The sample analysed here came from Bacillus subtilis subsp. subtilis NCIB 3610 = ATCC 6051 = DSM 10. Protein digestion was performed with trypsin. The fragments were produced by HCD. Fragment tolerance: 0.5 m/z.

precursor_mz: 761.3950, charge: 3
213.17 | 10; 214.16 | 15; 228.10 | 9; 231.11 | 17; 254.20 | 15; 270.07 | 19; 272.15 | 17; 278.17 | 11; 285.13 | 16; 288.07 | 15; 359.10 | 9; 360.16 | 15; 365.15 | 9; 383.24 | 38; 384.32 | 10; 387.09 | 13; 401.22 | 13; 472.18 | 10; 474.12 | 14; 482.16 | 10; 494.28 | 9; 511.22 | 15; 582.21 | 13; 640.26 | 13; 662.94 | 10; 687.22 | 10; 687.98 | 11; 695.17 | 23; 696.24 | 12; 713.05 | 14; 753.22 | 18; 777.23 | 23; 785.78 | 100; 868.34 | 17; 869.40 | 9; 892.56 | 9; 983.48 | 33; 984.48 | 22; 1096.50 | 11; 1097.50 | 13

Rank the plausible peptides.
IGTEVGGVPVYNLDDLEQHVK - 99%

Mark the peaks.
383.24 y3
511.22 y4
640.26 y5
753.22 y6
868.34 y7
983.48 y8
1096.50 y9
687.22 y11^2+
785.78 y13^2+
272.15 b3
401.22 b4
228.10 y2-H2O
365.15 y3-H2O
494.28 y4-NH3
482.16 b5-H2O
472.18 a5
384.32 y3 M+1
869.40 y7 M+1
984.48 y8 M+1

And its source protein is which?
Redox-sensing transcriptional repressor Rex (rex, O05521), residues 124 to 144.

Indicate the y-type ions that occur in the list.
y3, y4, y5, y6, y7, y8, y9, y11 and y13.

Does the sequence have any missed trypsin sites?
There are none.

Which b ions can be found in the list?
b3 and b4.